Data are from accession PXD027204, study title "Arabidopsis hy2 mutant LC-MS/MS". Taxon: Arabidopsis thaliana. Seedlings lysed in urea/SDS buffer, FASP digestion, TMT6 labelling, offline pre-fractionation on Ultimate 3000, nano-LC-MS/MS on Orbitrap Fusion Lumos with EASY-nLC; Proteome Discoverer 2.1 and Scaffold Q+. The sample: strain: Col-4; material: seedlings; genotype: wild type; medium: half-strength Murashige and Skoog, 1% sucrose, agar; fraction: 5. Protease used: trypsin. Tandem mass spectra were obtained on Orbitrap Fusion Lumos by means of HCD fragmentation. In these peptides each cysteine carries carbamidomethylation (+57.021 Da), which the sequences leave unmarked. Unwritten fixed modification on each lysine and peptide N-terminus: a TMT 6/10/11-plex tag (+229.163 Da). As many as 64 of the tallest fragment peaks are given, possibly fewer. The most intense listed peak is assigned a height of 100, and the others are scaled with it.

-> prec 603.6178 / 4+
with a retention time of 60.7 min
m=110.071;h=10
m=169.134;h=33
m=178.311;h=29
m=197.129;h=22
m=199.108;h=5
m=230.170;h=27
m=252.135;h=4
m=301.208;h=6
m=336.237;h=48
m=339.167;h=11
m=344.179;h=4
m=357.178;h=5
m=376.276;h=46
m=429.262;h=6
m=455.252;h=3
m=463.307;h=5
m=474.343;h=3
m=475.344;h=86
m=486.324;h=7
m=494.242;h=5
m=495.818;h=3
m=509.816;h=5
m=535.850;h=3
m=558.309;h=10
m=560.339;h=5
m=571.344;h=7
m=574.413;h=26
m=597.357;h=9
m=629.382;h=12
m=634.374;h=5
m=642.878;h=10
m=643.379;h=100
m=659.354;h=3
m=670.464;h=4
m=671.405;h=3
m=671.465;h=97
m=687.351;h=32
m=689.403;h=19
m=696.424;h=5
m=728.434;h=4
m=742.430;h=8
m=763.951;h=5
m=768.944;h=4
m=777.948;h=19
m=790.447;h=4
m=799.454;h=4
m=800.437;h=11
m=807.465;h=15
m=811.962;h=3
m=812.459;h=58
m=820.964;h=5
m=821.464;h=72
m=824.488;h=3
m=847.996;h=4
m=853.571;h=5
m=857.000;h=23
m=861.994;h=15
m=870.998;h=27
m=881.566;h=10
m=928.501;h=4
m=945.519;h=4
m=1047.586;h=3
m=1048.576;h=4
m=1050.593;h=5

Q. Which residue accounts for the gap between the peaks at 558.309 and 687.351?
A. That is a gap of 129.042, so it matches glutamate (E) (residue mass 129.043).

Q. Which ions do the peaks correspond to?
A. y_1 +K at 376.276, y_2 +V at 475.344, y_3 +V at 574.413, y_4 +P at 671.465, y_4 2+ at 336.237, b_1 +A at 301.208, b_2 +Q at 429.262, b_3 +E at 558.309, b_4 +E at 687.351, b_5 +I at 800.437, b_6 +Q at 928.501, b_7 2+ +K at 643.379, b_9 2+ +PT at 742.430, b_10 2+ +A at 777.948, b_11 2+ +S at 821.464, b_12 2+ +V at 870.998, b_7-H2O 2+ at 634.374, b_10-H2O 2+ at 768.944, b_11-H2O 2+ at 812.459, b_12-H2O 2+ at 861.994, a_4 at 659.354, int. VP-CO at 169.134, int. VP at 197.129, int. PT at 199.108, int. PTAS at 357.178, int. QK at 486.324, cleaved tag at 230.170

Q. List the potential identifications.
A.
1. AQEEIQKPTASVPVVK [confident]

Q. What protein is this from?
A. Patellin-2 (PATL2, Q56ZI2), residues 2 to 17 (other genes whose proteins hold it: 4).

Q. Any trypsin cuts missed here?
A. The peptide contains none.

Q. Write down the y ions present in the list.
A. y1, y2, y3 and y4.

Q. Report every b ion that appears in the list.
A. b1, b2, b3, b4, b5, b6, b7, b9, b10, b11 and b12.